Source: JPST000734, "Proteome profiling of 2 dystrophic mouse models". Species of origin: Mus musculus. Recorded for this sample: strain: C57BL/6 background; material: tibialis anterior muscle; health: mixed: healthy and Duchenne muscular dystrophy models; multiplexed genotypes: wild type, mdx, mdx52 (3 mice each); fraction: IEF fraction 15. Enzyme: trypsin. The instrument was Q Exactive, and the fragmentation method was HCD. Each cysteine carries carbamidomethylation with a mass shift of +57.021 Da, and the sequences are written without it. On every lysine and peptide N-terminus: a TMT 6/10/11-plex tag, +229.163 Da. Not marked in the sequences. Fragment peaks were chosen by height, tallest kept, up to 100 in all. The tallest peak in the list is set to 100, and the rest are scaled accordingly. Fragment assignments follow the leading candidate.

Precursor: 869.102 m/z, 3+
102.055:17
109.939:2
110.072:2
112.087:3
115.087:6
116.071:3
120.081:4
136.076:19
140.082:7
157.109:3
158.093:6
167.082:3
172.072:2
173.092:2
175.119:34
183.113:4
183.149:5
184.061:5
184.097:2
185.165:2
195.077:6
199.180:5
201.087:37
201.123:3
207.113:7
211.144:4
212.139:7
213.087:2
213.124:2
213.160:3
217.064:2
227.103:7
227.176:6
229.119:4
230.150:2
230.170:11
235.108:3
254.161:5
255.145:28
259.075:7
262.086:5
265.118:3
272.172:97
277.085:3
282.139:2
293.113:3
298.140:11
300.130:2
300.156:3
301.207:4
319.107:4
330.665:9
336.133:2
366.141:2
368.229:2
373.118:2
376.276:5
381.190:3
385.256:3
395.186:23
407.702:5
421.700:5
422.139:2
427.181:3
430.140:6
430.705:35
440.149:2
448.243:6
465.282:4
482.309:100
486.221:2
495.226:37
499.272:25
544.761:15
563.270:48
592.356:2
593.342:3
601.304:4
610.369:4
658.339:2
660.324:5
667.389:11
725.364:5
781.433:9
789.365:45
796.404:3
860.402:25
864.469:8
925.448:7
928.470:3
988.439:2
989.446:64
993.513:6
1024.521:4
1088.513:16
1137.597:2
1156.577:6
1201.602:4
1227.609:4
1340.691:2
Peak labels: 175.119 is y1 +R; 272.172 is y2 +P; 385.256 is y3 +L; 482.309 is y4 +P; 610.369 is y5 +Q; 667.389 is y6 +G; 781.433 is y7 +N; 928.470 is y8 +M[Oxidation]; 301.207 is b1 +A; 448.243 is b2 +M[Oxidation]; 563.270 is b3 +D; 660.324 is b4 +P; 789.365 is b5 +E; 860.402 is b6 +A; 989.446 is b7 +E; 1088.513 is b8 +V; 1201.602 is b9 +L; 157.109 is y1-18; 158.093 is y1-17; 254.161 is y2-18; 255.145 is y2-17; 368.229 is y3-17; 465.282 is y4-17; 593.342 is y5-17; 864.469 is y8-64; 993.513 is y9-64; 1156.577 is y10-64; 1227.609 is y11-64; 1340.691 is y12-64; 499.272 is b3-64; 725.364 is b5-64; 796.404 is b6-64; 925.448 is b7-64; 1024.521 is b8-64; 1137.597 is b9-64; 172.072 is int NG; 173.092 is int EA-28; 183.149 is int PL-28; 185.165 is int VL-28; 199.180 is int LL-28; 201.087 is int EA; 201.123 is int EV-28; 207.113 is int AY-28; 211.144 is int PL; 213.087 is int DP; 213.160 is int VL; 227.103 is int PE; 227.176 is int LL; 229.119 is int EV; 235.108 is int AY; 259.075 is int EM[Oxidation]-18; 262.086 is int M[Oxidation]N; 265.118 is int YE-28; 277.085 is int EM[Oxidation]; 293.113 is int YE; 298.140 is int PEA; 300.130 is int NGQ; 300.156 is int AEV; 319.107 is int M[Oxidation]NG; 422.139 is int YEM[Oxidation]-18; 427.181 is int PEAE; 440.149 is int YEM[Oxidation]; 102.055 is E immonium; 112.087 is R-17 immonium; 136.076 is Y immonium; 230.170 is whole tag
Best candidate: AM[Oxidation]DPEAEVLLAYEM[Oxidation]NGQPLPR 99%
Matched intensity: 78%; Protein match: Sulfite oxidase, mitochondrial (Suox, Q8R086); Taxon: Mus musculus; Neutral mass: 2604.284 Da; Stretches of unproven order: L10-E13